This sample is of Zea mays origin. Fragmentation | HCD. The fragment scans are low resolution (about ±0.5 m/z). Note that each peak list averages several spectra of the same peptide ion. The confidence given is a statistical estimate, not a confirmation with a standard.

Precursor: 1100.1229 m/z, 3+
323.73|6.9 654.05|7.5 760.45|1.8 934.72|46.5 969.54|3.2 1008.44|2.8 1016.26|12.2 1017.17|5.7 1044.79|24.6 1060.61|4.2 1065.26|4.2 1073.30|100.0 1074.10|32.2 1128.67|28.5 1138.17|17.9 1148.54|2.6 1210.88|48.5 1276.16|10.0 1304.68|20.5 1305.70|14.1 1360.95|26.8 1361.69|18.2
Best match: GFSGDN(+0.98)GNEFQGGYGGGGYGDGAVTGGSEGERER
P(correct): 0.30
Other possibilities: GFSGDNGNEFQ(+0.98)GGYGGGGYGDGAVTGGSEGERER - 0.15; GFSGDNGN(+0.98)EFQGGYGGGGYGDGAVTGGSEGERER - 0.10
These differ only in where the modification sits.
Interpreted peaks under the best match: y5++ = 323.73 | y13+ = 1304.68 | y20++ = 934.72 | y21++ +Y = 1016.26 | y22++ +G = 1044.79 | y23++ +G = 1073.30 | y25++ +FQ = 1210.88 | y28++ +GNE = 1360.95 | y10-NH3+ = 1060.61 | b10-H2O+ = 1008.44 | y13+ M+1 = 1305.70